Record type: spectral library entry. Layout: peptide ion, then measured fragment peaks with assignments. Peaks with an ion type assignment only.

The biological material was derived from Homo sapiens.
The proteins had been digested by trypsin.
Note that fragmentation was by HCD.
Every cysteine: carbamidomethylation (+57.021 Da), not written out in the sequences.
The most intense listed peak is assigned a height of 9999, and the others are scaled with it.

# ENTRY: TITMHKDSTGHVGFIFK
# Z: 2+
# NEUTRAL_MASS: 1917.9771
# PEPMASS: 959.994
147.112 ... 1280 (y(1))
187.144 ... 9231 (a(2))
215.138 ... 5125 (b(2))
266.160 ... 4722 (int(HK))
294.181 ... 7332 (y(2))
298.176 ... 3530 (b(3)-H2O)
304.166 ... 1057 (int(VGF))
316.187 ... 7363 (b(3))
318.180 ... 1093 (int(GFI))
370.153 ... 1513 (int(TMH))
407.264 ... 3503 (y(3))
429.214 ... 966 (b(4)-H2O)
554.332 ... 1167 (y(4))
556.290 ... 4910 (a(5))
584.284 ... 3878 (b(5))
605.284 ... 2326 (b(11)++)
611.355 ... 8994 (y(5))
654.819 ... 1145 (b(12)++)
683.332 ... 4126 (b(13)++)
710.420 ... 3898 (y(6))
712.378 ... 3438 (b(6))
736.880 ... 3650 (y(13)++)
737.385 ... 5013 (y(13)++ isotope)
747.865 ... 984 (b(14)-H2O++)
756.865 ... 6407 (b(14)++)
757.367 ... 8690 (b(14)++ isotope)
799.405 ... 3554 (a(7))
802.399 ... 3181 (y(14)++)
813.416 ... 5509 (b(15)++)
827.397 ... 1147 (b(7))
847.485 ... 985 (y(7))
852.926 ... 4964 (y(15)++)
853.431 ... 6183 (y(15)++ isotope)
886.947 ... 2149 (b(16)++)
887.445 ... 4394 (b(16)++ isotope)
896.446 ... 1345 (b(8)-H2O)
904.492 ... 2430 (y(8))
914.422 ... 1040 (b(8))
950.988 ... 2618 (prec-H2O++)
951.477 ... 4291 (prec-NH3++)
1005.540 ... 2381 (y(9))
1092.574 ... 4070 (y(10))
1181.576 ... 1106 (a(11))
1189.597 ... 1308 (y(11)-H2O)
1207.610 ... 9999 (y(11))
1209.587 ... 5026 (b(11))
1308.635 ... 2737 (b(12))
1335.704 ... 8458 (y(12))
1472.755 ... 5084 (y(13))
1512.714 ... 1062 (b(14))
1513.729 ... 1415 (b(14) isotope)
ID confidence: 0.99